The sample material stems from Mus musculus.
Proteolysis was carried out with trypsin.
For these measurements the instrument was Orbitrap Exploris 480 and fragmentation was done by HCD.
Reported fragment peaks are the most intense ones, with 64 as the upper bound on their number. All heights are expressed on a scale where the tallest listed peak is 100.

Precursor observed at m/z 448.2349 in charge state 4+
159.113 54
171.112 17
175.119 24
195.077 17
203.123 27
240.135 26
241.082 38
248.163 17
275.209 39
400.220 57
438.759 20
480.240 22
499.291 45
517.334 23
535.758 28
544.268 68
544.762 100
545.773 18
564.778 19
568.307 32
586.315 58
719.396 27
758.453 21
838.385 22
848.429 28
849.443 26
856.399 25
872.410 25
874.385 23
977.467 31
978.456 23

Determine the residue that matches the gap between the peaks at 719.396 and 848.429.
The spacing comes out at 129.033. That corresponds to glutamate (E), residue mass 129.043.

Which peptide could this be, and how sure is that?
KEAAVSVQEESDLEKK - secure

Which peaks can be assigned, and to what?
| m/z | ion |
|---|---|
| 171.112 | AV internal |
| 240.135 | b2-H2O |
| 275.209 | y2 |
| 400.220 | b4 |
| 480.240 | y8-H2O 2+ |
| 499.291 | b5 |
| 517.334 | y4 |
| 544.268 | y9-H2O 2+ |
| 544.762 | y9-NH3 2+ |
| 568.307 | b6-H2O |
| 586.315 | b6 |
| 719.396 | y6 |
| 848.429 | y7 |
| 977.467 | y8 |

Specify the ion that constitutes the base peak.
m/z 544.762 is assigned as y9-NH3 2+, that is, the last 9 residues (QEESDLEKK), charge 2+ after loss of ammonia.

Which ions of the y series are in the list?
y2, y4, y6, y7 and y8.

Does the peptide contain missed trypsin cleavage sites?
The count is 2, after K1 and K15.

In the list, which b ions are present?
b4, b5 and b6.